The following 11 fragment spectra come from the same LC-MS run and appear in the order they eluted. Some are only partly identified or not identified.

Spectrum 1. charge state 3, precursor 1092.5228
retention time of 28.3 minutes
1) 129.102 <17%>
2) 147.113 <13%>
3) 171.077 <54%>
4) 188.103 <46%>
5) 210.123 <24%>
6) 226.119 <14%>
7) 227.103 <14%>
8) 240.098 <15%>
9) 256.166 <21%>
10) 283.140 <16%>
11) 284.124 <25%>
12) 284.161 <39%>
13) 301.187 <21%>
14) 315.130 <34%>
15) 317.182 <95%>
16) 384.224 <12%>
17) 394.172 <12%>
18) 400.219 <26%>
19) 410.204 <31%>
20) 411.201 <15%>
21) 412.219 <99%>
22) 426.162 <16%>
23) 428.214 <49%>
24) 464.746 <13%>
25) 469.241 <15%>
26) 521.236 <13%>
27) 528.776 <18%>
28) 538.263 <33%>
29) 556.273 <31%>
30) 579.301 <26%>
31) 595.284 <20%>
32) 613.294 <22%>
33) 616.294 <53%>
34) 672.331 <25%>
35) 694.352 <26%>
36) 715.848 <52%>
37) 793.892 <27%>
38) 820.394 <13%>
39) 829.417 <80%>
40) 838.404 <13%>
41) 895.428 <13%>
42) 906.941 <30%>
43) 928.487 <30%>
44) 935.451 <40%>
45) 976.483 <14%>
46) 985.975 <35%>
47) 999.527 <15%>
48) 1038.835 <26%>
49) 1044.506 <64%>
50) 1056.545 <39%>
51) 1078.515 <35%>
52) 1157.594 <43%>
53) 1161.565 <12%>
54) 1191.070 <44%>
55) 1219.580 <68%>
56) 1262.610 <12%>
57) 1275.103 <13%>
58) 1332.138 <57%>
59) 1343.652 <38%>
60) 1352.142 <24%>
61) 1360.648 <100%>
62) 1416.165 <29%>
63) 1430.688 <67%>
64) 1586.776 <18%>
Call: GSP(ox)GLQGPQGPQGQTGPEGVSGETGAVGRP(ox)GEP(ox)GK
ID confidence: medium
Next best: -
Matched peaks: 129.102 y1-H2O, 147.113 y1, 171.077 int(P(ox)G), 226.119 int(PQ), 227.103 int(PE), 240.098 b3-H2O, 283.140 int(QGP), 284.124 int(GPE), 284.161 int(P(ox)GL), 315.130 b4, 317.182 y3, 400.219 a5, 410.204 b5-H2O, 411.201 int(QGPQ), 412.219 int(P(ox)GLQ), 428.214 b5, 464.746 y9²⁺, 469.241 int(P(ox)GLQG), 528.776 y11²⁺, 538.263 b6-H2O, 556.273 b6, 579.301 y12²⁺, 595.284 b7-H2O, 613.294 b7, 616.294 y6, 672.331 y14²⁺, 715.848 y15²⁺, 793.892 y17²⁺, 820.394 b9-H2O, 829.417 y8, 838.404 b9, 895.428 b10, 906.941 y19²⁺, 928.487 y9, 935.451 y20²⁺, 985.975 y21²⁺, 999.527 y10, 1044.506 y33³⁺, 1056.545 y11, 1078.515 y23²⁺, 1157.594 y12, 1191.070 y25²⁺, 1219.580 y26²⁺, 1275.103 y27-NH3²⁺, 1332.138 y28²⁺, 1343.652 y14, 1352.142 y29-NH3²⁺, 1360.648 y29²⁺, 1416.165 y30-NH3²⁺, 1430.688 y15, 1586.776 y17

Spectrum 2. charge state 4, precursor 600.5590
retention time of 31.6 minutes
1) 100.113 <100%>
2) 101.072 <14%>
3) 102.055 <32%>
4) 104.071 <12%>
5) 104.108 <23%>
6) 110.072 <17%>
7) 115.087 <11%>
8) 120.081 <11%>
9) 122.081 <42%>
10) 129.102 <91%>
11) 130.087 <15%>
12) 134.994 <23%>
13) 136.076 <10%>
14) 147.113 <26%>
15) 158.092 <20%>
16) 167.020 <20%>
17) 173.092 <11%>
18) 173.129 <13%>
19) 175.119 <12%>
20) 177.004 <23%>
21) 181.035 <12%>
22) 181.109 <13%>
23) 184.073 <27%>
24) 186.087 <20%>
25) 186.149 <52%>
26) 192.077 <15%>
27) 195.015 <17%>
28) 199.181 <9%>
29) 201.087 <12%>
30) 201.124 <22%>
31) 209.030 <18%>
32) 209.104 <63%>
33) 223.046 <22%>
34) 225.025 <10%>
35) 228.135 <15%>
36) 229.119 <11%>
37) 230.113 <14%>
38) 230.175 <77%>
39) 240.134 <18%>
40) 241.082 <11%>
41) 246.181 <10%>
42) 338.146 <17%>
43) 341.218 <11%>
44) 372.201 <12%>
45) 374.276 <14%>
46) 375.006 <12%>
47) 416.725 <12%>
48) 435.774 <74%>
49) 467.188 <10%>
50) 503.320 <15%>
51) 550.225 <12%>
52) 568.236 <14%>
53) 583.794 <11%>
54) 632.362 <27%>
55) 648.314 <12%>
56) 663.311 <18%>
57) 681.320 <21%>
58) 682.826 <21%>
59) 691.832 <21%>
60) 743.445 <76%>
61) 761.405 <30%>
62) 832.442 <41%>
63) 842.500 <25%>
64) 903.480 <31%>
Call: AHEETIKQTQESLAAEEEKVK via the M+1 peak
ID confidence: high
Next best: -
Formula: C101H168N28O39
Matched peaks: 101.072 imm Q, 102.055 imm E, 110.072 imm H, 129.102 y1-H2O, 130.087 y1-NH3, 147.113 y1, 181.109 a2, 209.104 b2, 246.181 y2, 338.146 b3, 372.201 y6-H2O²⁺, 374.276 y3, 416.725 y7²⁺, 467.188 b4, 503.320 y4, 550.225 b5-H2O, 568.236 b5, 583.794 b10²⁺, 632.362 y5, 648.314 b11²⁺, 663.311 b6-H2O, 681.320 b6, 682.826 b12-H2O²⁺, 691.832 b12²⁺, 761.405 y6, 832.442 y7, 903.480 y8

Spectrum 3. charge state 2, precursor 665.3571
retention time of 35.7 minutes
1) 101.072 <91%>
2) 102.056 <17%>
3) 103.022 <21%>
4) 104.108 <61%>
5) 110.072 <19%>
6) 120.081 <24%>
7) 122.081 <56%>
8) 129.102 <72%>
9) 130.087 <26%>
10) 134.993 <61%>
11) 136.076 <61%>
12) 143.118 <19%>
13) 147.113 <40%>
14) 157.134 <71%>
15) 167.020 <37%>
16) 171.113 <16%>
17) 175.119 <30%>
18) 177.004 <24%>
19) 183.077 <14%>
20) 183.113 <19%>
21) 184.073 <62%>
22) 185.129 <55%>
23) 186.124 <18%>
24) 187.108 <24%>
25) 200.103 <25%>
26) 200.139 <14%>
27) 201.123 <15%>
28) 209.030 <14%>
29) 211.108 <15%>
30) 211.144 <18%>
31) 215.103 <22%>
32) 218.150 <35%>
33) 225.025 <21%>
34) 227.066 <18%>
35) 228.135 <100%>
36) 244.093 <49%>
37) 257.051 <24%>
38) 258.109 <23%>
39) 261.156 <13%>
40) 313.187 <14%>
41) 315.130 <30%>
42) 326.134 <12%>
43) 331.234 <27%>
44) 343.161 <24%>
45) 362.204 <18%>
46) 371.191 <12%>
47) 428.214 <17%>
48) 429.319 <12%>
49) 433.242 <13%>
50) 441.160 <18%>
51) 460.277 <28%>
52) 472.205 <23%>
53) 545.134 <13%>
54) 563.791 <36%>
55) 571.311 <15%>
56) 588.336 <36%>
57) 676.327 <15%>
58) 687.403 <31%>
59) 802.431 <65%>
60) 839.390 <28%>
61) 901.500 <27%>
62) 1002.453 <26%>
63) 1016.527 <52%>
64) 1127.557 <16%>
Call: LAQDVDVQELAK via the M+1 peak
ID confidence: high
Next best: -
Formula: C57H97N15O21
Matched peaks: 101.072 imm Q, 102.056 imm E, 129.102 y1-H2O, 130.087 y1-NH3, 147.113 y1, 157.134 a2, 185.129 b2, 200.139 y2-H2O, 201.123 y2-NH3, 218.150 y2, 313.187 b3, 315.130 int(AQD), 331.234 y3, 343.161 int(QDV), 371.191 int(QEL), 428.214 b4, 460.277 y4, 472.205 int(DVQE), 563.791 y10-H2O²⁺, 571.311 y5-NH3, 588.336 y5, 687.403 y6, 802.431 y7, 901.500 y8, 1016.527 y9, 1127.557 y10-NH3

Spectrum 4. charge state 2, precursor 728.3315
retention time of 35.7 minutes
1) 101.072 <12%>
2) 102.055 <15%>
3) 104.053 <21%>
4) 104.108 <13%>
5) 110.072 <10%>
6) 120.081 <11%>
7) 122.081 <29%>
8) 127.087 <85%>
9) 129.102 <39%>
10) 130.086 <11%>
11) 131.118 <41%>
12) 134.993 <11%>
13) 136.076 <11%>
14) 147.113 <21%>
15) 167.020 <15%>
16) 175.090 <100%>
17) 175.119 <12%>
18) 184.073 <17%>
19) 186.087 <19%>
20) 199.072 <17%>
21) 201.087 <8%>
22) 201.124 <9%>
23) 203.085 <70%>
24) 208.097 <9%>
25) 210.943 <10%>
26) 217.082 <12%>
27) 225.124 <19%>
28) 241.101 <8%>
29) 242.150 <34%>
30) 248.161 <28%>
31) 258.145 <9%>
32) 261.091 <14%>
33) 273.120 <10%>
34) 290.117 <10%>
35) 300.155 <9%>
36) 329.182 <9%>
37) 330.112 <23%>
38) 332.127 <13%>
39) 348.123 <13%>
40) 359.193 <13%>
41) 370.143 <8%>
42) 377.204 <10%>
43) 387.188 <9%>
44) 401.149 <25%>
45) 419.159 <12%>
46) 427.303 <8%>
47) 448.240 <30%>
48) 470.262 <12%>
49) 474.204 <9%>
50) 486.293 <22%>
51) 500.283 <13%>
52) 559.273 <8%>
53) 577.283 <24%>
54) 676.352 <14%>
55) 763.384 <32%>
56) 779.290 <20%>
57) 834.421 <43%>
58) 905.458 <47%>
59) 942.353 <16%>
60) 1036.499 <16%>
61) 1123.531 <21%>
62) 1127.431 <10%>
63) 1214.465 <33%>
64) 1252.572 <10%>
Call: AMESMAASVEAETK via the M+1 peak
ID confidence: high
Next best: -
Formula: C58H99N15O24S2
Matched peaks: 102.055 imm E, 104.053 imm M, 129.102 y1-H2O, 130.086 y1-NH3, 147.113 y1, 175.090 a2, 199.072 int(ES-H2O), 201.087 int(EA), 203.085 b2, 217.082 int(ES), 248.161 y2, 258.145 int(ASV), 261.091 int(ME), 290.117 int(SMA), 300.155 int(VEA), 329.182 int(AASV), 330.112 int(MES-H2O), 332.127 b3, 348.123 int(MES), 359.193 y3-H2O, 377.204 y3, 387.188 int(ASVE), 401.149 b4-H2O, 419.159 b4, 448.240 y4, 559.273 y5-H2O, 577.283 y5, 676.352 y6, 763.384 y7, 834.421 y8, 905.458 y9, 1036.499 y10, 1123.531 y11, 1252.572 y12

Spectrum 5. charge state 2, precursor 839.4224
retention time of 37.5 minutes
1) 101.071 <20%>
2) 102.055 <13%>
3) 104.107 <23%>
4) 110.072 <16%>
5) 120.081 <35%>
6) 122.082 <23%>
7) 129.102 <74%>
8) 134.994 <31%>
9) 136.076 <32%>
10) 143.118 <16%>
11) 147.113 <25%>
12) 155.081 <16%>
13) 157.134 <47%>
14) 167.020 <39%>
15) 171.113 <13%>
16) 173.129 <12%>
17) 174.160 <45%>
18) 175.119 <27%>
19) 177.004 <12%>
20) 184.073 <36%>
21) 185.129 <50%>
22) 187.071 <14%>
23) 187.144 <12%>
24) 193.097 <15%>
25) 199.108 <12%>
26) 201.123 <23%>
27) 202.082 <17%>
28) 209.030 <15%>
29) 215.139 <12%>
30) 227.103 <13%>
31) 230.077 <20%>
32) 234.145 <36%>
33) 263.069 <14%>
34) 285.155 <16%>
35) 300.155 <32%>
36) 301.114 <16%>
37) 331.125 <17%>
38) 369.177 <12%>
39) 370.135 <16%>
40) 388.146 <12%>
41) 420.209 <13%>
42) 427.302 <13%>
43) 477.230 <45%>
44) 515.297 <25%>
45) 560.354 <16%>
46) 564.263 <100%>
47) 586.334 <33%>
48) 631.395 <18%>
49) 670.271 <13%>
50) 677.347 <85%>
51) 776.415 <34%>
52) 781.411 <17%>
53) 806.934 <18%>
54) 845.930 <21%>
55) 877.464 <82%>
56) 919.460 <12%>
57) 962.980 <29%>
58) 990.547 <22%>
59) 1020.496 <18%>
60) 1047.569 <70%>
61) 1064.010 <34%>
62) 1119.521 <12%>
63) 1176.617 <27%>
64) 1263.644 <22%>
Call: IADNSEGLTVLSGGESK via the M+1 peak
ID confidence: high
Next best: -
Formula: C69H117N19O29
Matched peaks: 102.055 imm E, 129.102 y1-H2O, 143.118 int(GL-CO), 147.113 y1, 157.134 a2, 171.113 int(GL), 173.129 int(TV-CO), 184.073 int(NS-H2O), 185.129 b2, 187.071 int(AD), 187.144 int(LT-CO), 201.123 int(TV), 202.082 int(NS), 215.139 int(LT), 230.077 int(DN), 234.145 y2, 300.155 b3, 301.114 int(ADN), 331.125 int(NSE), 388.146 int(ADNS), 420.209 y4, 477.230 y5, 564.263 y6, 670.271 b7-NH3, 677.347 y7, 776.415 y8, 877.464 y9, 990.547 y10, 1047.569 y11, 1176.617 y12, 1263.644 y13

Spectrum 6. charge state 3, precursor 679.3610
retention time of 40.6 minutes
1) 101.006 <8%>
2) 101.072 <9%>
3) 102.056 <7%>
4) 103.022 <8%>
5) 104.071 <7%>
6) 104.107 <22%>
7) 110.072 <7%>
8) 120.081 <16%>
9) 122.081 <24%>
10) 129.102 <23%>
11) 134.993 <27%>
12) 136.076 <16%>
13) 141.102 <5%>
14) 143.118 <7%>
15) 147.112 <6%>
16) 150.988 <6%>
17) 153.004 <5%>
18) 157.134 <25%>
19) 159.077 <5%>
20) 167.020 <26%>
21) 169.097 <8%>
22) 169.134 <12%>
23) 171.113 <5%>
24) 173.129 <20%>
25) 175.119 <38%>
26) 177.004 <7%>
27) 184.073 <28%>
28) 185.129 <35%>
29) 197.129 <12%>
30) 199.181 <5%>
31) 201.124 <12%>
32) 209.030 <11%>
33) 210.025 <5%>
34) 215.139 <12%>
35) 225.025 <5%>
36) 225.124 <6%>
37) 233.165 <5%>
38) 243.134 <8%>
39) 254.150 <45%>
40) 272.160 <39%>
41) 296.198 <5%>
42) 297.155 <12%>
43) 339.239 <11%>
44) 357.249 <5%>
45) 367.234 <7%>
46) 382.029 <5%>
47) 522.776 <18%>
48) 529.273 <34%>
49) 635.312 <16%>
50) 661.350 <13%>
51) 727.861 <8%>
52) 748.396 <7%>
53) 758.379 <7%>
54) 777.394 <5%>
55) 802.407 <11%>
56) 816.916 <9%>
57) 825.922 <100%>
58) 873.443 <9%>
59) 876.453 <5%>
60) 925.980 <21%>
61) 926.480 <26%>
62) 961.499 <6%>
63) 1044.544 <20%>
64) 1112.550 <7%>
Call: LASLPVGREPWATQPAADR via the M+1 peak
ID confidence: high
Next best: -
Formula: C90H143N27O27
Matched peaks: 101.072 imm Q, 102.056 imm E, 141.102 int(PA-CO), 157.134 a2, 159.077 int(AS), 169.097 int(PA), 169.134 int(PV-CO), 173.129 int(SL-CO), 175.119 y1, 185.129 b2, 197.129 int(PV), 201.124 int(SL), 254.150 b3-H2O, 272.160 b3, 297.155 int(QPA), 367.234 b4-H2O, 529.273 y5, 727.861 y13²⁺, 758.379 y7, 777.394 y14²⁺, 816.916 y15-H2O²⁺, 825.922 y15²⁺, 925.980 y17²⁺, 926.480 y17²⁺ iso1, 961.499 y18²⁺, 1112.550 y10

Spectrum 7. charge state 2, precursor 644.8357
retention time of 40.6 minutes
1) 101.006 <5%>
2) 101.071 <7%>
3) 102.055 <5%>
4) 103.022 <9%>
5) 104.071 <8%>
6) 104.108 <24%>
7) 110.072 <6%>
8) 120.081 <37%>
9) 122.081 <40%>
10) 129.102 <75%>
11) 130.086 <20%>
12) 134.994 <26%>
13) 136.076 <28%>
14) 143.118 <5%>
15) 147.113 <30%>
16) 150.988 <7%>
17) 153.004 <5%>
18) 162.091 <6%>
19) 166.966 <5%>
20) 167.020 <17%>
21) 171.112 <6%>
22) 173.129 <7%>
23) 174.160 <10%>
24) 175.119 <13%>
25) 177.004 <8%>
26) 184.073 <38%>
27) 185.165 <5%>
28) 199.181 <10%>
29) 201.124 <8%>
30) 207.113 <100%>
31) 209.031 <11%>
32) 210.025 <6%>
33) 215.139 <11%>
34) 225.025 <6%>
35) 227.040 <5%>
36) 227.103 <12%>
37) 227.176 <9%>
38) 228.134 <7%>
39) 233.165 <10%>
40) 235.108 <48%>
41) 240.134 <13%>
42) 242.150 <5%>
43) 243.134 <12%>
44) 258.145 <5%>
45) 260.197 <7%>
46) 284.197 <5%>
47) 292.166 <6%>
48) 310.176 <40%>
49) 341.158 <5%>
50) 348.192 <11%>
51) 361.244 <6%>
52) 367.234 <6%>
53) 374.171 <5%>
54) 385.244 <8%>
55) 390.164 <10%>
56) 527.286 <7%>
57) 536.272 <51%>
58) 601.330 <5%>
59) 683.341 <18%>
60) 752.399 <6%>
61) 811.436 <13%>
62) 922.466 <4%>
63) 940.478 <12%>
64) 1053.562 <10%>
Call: SFLEKFPEYK via the M+1 peak
ID confidence: high
Next best: -
Formula: C63H90N12O17
Matched peaks: 102.055 imm E, 120.081 imm F, 129.102 y1-H2O, 130.086 y1-NH3, 136.076 imm Y, 147.113 y1, 207.113 a2, 215.139 int(LE-CO), 227.103 int(PE), 235.108 b2, 240.134 int(EK-H2O), 243.134 int(LE), 258.145 int(EK), 292.166 y2-H2O, 310.176 y2, 348.192 b3, 374.171 int(FPE), 390.164 int(PEY), 527.286 y8²⁺, 536.272 y4, 683.341 y5, 752.399 b6, 811.436 y6, 922.466 y7-H2O, 940.478 y7, 1053.562 y8

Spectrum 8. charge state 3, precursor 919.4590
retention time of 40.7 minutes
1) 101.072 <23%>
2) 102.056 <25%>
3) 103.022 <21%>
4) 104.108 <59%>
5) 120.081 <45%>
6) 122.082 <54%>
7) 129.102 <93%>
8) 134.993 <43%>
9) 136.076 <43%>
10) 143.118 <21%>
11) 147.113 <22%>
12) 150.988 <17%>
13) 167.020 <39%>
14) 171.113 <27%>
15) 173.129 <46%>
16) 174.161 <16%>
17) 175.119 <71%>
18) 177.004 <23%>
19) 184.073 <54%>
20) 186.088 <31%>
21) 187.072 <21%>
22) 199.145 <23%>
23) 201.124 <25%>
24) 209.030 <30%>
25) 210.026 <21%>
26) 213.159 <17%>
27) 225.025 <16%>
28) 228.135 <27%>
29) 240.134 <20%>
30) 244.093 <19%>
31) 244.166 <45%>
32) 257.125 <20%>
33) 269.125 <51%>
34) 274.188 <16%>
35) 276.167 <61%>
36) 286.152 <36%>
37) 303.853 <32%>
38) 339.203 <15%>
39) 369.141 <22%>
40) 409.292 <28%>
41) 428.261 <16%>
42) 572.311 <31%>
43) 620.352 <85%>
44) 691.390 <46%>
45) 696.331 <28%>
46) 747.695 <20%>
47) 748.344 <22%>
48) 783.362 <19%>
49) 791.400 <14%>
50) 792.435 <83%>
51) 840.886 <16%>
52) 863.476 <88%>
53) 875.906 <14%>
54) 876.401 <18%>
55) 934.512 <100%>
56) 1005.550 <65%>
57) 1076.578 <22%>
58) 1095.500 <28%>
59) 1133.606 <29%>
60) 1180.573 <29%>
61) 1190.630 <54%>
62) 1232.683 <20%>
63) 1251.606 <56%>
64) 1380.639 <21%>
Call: ERPPTDLGNDGVEGGAGGAAAATAGAAFVR via the M+1 peak
ID confidence: high
Next best: -
Formula: C115H183N37O42
Matched peaks: 102.056 a1, 120.081 imm F, 143.118 int(LG-CO), 171.113 int(LG), 175.119 y1, 186.088 int(GGA), 187.072 int(EG), 244.093 int(EGG), 257.125 int(AGGA), 269.125 b2-NH3, 274.188 y2, 286.152 b2, 620.352 y6, 691.390 y7, 696.331 b6, 783.362 b16²⁺, 791.400 b7-H2O, 792.435 y8, 863.476 y9, 875.906 b19²⁺, 876.401 b19²⁺ iso1, 934.512 y10, 1005.550 y11, 1076.578 y12, 1095.500 b10, 1133.606 y13, 1190.630 y14, 1251.606 b12, 1380.639 b13

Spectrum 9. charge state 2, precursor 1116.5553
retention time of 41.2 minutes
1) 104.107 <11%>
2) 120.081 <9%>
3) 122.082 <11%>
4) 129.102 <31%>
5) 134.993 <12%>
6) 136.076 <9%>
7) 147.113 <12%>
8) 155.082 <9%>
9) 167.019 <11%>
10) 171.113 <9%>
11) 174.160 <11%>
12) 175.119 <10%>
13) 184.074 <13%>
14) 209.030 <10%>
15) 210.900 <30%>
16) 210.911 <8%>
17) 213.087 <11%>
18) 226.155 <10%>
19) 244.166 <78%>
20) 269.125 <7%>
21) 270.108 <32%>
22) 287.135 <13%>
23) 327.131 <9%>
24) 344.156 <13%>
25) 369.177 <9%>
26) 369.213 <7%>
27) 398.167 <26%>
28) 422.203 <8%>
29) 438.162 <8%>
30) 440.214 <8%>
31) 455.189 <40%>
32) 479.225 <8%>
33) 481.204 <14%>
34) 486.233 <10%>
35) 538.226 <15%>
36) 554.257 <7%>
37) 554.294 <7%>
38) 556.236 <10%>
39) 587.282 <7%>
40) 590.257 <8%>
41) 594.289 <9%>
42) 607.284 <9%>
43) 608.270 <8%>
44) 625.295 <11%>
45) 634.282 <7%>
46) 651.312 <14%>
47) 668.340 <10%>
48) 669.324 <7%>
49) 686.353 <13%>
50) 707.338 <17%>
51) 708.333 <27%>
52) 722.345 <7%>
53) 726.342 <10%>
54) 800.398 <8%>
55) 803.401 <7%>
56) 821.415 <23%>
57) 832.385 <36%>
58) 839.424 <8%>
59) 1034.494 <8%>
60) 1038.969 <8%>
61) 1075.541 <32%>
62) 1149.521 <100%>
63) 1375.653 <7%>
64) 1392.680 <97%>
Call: AVGPDGQTIPGYPATVNAYDPK via the M+1 peak
ID confidence: fairly high
Next best: -
Formula: C100H151N25O33
Matched peaks: 129.102 y1-H2O, 136.076 imm Y, 147.113 y1, 171.113 b2, 226.155 y2-H2O, 244.166 y2, 269.125 int(GQT-H2O), 270.108 int(GPD), 287.135 int(GQT), 327.131 int(GPDG), 369.177 int(VGPD), 369.213 int(TIPG), 398.167 int(PDGQ), 422.203 b5-H2O, 440.214 b5, 479.225 b6-H2O, 486.233 int(PGYPA), 554.294 int(PATVNA), 587.282 int(PGYPAT), 607.284 b7-H2O, 608.270 b7-NH3, 625.295 b7, 707.338 y6, 708.333 b8-H2O, 726.342 b8, 821.415 b9-H2O, 839.424 b9, 1075.541 y10, 1375.653 y13-NH3, 1392.680 y13

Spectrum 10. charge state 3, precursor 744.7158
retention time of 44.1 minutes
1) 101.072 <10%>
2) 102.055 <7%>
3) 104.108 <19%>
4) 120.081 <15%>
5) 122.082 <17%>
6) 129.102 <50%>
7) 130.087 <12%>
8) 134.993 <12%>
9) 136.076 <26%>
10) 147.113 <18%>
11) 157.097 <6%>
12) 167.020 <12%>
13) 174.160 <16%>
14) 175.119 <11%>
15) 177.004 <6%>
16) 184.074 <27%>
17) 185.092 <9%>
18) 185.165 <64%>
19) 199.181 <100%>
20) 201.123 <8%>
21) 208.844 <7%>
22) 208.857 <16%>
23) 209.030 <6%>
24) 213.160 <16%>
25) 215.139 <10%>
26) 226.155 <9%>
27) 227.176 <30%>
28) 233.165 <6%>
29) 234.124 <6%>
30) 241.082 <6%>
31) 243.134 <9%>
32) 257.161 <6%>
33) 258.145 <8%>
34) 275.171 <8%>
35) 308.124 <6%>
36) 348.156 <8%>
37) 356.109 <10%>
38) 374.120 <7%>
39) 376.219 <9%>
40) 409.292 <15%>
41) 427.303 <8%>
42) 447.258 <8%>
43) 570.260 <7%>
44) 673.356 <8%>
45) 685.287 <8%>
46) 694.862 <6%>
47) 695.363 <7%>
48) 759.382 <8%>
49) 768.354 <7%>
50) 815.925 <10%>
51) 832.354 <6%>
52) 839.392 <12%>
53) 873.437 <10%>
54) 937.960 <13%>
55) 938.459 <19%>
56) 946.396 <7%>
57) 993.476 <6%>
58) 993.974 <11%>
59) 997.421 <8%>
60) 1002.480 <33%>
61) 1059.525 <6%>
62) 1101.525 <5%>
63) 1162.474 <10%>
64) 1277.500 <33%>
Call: LIEEDLEQTEGRLQEATQK via the M+2 peak
ID confidence: high
Next best: -
Formula: C93H156N26O37
Matched peaks: 101.072 imm Q, 102.055 imm E, 129.102 y1-H2O, 130.087 y1-NH3, 147.113 y1, 199.181 a2, 227.176 b2, 257.161 y2-H2O, 258.145 y2-NH3, 275.171 y2, 356.109 int(EED-H2O), 374.120 int(EED), 376.219 y3, 447.258 y4, 694.862 y12²⁺, 695.363 b6-H2O, 759.382 y13²⁺, 815.925 y14²⁺, 873.437 y15²⁺, 937.960 y16²⁺, 938.459 y16²⁺ iso1, 993.476 y17-H2O²⁺, 993.974 y17-NH3²⁺, 1002.480 y17²⁺

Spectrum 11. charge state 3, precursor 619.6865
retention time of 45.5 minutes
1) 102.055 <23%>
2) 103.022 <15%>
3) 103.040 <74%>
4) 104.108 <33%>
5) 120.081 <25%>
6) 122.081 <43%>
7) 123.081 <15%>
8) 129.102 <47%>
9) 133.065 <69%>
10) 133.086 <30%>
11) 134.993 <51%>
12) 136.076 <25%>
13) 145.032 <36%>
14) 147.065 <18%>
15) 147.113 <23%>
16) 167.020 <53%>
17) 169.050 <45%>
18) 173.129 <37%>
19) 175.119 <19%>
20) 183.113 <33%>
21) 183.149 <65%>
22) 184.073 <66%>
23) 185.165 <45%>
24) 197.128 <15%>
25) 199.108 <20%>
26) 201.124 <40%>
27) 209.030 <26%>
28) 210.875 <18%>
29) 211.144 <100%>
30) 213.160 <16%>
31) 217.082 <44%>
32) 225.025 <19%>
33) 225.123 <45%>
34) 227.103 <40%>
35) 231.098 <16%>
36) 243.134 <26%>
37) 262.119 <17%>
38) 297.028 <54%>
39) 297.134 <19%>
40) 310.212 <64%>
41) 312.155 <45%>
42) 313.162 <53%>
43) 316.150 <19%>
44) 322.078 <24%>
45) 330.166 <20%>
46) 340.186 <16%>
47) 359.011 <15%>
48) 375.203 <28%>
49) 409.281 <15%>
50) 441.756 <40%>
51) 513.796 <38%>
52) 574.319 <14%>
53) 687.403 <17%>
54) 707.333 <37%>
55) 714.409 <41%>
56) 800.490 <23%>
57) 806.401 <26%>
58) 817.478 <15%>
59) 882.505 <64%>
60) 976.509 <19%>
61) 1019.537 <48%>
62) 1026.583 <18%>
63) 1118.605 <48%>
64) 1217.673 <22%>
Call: ISEVPLVVSDSVQDLKK via the M+1 peak
ID confidence: high
Next best: -
Formula: C82H142N20O28
Matched peaks: 102.055 imm E, 129.102 y1-H2O, 147.113 y1, 173.129 a2, 183.113 b2-H2O, 201.124 b2, 312.155 b3-H2O, 330.166 b3, 714.409 y13²⁺, 817.478 y7, 1019.537 y9, 1118.605 y10, 1217.673 y11

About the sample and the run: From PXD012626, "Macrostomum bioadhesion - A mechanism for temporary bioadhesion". Sample species: Macrostomum lignano. Sample details: strain: DV1. Protease used: trypsin. Run on Q Exactive, fragmented with HCD.